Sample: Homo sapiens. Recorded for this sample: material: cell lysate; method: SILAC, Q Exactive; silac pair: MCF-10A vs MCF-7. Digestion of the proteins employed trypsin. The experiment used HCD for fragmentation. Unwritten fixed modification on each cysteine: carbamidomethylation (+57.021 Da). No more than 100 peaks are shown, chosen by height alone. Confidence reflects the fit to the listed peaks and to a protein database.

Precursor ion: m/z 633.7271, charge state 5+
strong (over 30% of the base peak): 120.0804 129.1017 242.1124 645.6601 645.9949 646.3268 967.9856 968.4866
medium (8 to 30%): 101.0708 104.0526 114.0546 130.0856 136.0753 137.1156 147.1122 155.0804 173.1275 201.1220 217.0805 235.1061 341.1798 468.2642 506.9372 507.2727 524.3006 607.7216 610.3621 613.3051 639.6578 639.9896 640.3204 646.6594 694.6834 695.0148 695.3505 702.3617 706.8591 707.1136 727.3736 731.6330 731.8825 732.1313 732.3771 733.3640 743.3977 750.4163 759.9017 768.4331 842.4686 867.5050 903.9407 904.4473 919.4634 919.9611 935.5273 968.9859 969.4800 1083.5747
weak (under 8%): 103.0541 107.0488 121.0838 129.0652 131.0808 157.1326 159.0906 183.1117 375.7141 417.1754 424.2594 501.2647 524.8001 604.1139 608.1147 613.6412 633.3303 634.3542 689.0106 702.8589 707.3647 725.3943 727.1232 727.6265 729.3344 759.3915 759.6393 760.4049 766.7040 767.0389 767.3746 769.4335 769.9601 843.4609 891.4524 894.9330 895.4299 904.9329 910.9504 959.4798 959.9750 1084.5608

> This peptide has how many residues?
It contains 28 residues.

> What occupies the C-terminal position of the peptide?
Lysine (K)

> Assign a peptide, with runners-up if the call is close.
* (+42.01)-AQVLRGTVTDFPGFDERADAETLRKAMK [99%]

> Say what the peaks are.
y1 = 147.1122, y7^2 = 424.2594, y9^2 = 524.3006, y13^2 = 759.9017, y13^3 = 506.9372, y16^2 = 919.4634, y16^3 = 613.3051, y17^2 = 967.9856, y17^3 = 645.6601, y18^3 = 694.6834, y20^3 = 766.7040, b1 = 114.0546, b2 = 242.1124, b3 = 341.1798, b5 = 610.3621, b7 = 768.4331, b8 = 867.5050, b10 = 1083.5747, y1-H2O = 129.1017, y1-NH3 = 130.0856, y16-NH3^2 = 910.9504, y17-NH3^2 = 959.4798, b7-H2O = 750.4163, b7-H2O^2 = 375.7141, internal-PG = 155.0804, internal-TV-CO = 173.1275, internal-TV-H2O = 183.1117, internal-TV = 201.1220, internal-TD = 217.0805, internal-DFPG = 417.1754, immonium Q = 101.0708, immonium M = 104.0526, immonium F = 120.0804, immonium F isotope = 121.0838, y13^3 isotope = 507.2727, y9^2 isotope = 524.8001, y16^3 isotope = 613.6412, y17^3 isotope = 645.9949, y17^3 2nd isotope = 646.3268, y17^3 3rd isotope = 646.6594, y18^3 isotope = 695.0148, y18^3 2nd isotope = 695.3505, y13^2 isotope = 760.4049, y20^3 isotope = 767.0389, y20^3 2nd isotope = 767.3746, b7 isotope = 769.4335, y16^2 isotope = 919.9611, y17-NH3^2 isotope = 959.9750, y17^2 isotope = 968.4866, y17^2 2nd isotope = 968.9859, y17^2 3rd isotope = 969.4800